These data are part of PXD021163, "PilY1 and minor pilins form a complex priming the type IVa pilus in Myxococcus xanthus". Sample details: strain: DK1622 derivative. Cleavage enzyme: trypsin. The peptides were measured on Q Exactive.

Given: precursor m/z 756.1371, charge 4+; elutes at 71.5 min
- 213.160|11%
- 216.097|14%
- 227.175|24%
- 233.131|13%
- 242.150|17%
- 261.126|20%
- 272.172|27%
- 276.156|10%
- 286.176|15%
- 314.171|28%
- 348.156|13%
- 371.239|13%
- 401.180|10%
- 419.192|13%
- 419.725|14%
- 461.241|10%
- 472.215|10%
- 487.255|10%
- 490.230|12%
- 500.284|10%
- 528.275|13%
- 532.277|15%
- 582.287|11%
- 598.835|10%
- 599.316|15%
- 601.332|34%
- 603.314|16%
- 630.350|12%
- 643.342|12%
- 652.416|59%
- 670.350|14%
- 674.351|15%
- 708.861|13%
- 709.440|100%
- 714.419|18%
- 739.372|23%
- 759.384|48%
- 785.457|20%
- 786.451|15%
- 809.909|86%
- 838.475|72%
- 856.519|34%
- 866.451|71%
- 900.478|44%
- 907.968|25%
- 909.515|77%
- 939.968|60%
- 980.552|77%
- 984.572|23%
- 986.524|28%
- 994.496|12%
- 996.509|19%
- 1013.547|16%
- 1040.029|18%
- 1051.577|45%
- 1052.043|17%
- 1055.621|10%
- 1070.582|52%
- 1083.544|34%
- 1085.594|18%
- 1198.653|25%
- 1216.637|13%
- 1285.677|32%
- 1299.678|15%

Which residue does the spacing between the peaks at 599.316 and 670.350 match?
The distance between the peaks is 71.034, which fits the residue mass of alanine (A), 71.037.

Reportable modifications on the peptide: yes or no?
Yes; oxidation on M13.

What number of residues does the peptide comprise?
Number of residues: 28.

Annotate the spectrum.
276.156 → y2
630.350 → y5
786.451 → y6
986.524 → y8
1085.594 → y9
1216.637 → y10
708.861 → y12^2+
759.384 → y13^2+
809.909 → y14^2+
866.451 → y15^2+
939.968 → y16^2+
996.509 → y17^2+
1040.029 → y18^2+
1083.544 → y19^2+
286.176 → b3
528.275 → b5
599.316 → b6
670.350 → b7
907.968 → y16-64^2+
582.287 → b6-17
739.372 → b8-18
500.284 → a5
348.156 → internal SLM[Oxidation]
461.241 → internal SLM[Oxidation]L

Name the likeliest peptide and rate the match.
TALQNAASVSSLM[Oxidation]LTTEAMVAERPKEEK (prob. 0.99)